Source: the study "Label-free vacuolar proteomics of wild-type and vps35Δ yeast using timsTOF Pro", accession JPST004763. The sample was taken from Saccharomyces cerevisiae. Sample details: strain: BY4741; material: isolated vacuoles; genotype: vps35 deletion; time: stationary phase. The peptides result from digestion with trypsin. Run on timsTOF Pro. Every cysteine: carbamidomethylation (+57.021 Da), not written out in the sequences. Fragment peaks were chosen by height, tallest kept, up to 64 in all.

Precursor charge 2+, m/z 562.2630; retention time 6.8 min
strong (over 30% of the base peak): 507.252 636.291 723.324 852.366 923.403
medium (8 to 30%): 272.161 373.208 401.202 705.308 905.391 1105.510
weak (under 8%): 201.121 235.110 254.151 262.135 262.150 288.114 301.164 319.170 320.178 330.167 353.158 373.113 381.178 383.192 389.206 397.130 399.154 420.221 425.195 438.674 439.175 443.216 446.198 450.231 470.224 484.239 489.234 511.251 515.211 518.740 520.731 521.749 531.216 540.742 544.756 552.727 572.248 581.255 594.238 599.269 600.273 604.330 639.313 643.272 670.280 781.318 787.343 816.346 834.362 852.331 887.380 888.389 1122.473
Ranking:
1) SLAESESTGSR - very strong, 99%
Modified residues: none; Formula: C43H74N14O21; Theoretical neutral mass: 1122.5153 Da; Precursor mass error: -3.4 ppm; Explained intensity: 80%; Bond coverage: 9 of 10; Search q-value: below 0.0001; Protein's organism: Saccharomyces cerevisiae
Assigned peaks: b2 (201.121), b3-H2O (254.151), y2 (262.150), b3 (272.161), y3-H2O (301.164), y3 (319.170), y7-H2O(2+) (353.158), a4 (373.208), b4-H2O (383.192), b4 (401.202), y4 (420.221), b5-H2O (470.224), y5-H2O (489.234), y5 (507.252), y10(2+) (518.740), b6-H2O (599.269), y6 (636.291), y7-H2O (705.308), y7 (723.324), b8-H2O (787.343), y8-H2O (834.362), y8 (852.366), y9-H2O (905.391), y9 (923.403)